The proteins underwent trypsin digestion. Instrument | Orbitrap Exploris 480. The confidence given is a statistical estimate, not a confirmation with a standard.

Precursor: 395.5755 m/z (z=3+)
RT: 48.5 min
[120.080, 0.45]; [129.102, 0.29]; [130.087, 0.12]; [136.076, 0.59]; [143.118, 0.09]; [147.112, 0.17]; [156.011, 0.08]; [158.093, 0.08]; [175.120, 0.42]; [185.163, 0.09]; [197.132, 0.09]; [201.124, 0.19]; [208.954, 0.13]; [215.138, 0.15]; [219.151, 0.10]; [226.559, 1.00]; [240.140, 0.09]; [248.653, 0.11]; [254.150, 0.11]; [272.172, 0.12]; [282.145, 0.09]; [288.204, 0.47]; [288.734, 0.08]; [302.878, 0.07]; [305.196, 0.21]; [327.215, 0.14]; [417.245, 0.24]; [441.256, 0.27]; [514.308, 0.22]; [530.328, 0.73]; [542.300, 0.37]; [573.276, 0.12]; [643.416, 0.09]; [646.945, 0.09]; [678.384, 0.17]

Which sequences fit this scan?
1. RAVNTLLEIR (99%)

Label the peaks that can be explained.
- 158.093: y1-NH3
- 175.120: y1
- 288.204: y2
- 327.215: b3
- 417.245: y3
- 441.256: b4
- 514.308: a5
- 530.328: y4
- 542.300: b5
- 643.416: y5

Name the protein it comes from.
Carboxymuconolactone decarboxylase family protein (CBS1_00635, A0ABX5QPK6), residues 107 to 116.

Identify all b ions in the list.
b3, b4 and b5.

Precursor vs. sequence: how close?
Error in ppm: +0.8 (calculated m/z 395.5752).